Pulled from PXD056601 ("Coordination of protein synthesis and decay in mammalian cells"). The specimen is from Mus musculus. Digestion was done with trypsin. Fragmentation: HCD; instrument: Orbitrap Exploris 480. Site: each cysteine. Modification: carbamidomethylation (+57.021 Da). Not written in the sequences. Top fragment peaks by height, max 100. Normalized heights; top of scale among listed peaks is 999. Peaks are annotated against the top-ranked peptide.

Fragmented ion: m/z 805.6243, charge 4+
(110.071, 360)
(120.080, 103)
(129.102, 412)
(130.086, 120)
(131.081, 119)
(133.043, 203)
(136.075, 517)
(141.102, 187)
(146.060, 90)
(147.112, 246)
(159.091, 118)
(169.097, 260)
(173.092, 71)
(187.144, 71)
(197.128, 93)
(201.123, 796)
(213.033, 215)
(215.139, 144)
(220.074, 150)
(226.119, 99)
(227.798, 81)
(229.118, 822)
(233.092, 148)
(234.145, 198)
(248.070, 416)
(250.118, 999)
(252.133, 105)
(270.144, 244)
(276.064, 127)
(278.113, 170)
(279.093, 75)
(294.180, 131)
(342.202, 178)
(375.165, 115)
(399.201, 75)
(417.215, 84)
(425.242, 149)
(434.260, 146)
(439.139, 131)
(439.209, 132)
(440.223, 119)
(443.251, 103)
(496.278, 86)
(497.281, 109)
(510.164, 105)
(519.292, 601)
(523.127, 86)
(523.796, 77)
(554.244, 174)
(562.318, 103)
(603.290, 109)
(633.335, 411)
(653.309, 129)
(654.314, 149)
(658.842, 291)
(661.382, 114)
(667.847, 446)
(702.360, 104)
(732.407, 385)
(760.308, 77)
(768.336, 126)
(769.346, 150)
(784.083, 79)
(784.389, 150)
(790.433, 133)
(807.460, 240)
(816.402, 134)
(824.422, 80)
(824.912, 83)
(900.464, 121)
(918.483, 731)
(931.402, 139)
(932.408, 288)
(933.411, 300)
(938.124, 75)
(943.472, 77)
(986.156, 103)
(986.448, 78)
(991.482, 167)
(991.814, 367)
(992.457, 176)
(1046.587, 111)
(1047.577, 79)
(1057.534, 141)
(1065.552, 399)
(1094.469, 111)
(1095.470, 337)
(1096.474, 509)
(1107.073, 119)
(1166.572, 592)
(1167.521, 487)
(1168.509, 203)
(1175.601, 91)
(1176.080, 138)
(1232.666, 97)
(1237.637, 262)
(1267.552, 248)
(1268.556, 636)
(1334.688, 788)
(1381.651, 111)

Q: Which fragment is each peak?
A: imm(H) 110.071, y1-H2O 129.102, y1-NH3 130.086, imm(C(cam)) 133.043, imm(Y) 136.075, y1 147.112, imm(W) 159.091, a2 220.074, y2 234.145, b2 248.070, y4 434.260, internal CDYA 510.164, b4 523.127, y9^2 523.796, y5 562.318, y6 661.382, y7 790.433, y14^2 824.422, y8-H2O 900.464, y8 918.483, y24^3 938.124, y16^2 943.472, y25^3 991.482, y25^3 iso1 991.814, y9 1046.587, y18^2 1057.534, y19^2 1107.073, y20-H2O^2 1166.572, y20^2 1175.601, y11 1232.666

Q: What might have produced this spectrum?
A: SCCDYALHVDITHWNDSVKQEVQSLSK (secure)
Likely interfering peptide: DLLTAYYDVDYEK (2+), giving b2 229.118, b3 342.202, b4 443.251, y4 554.244, y5 653.309, y6 768.336, y7 931.402, y8 1094.469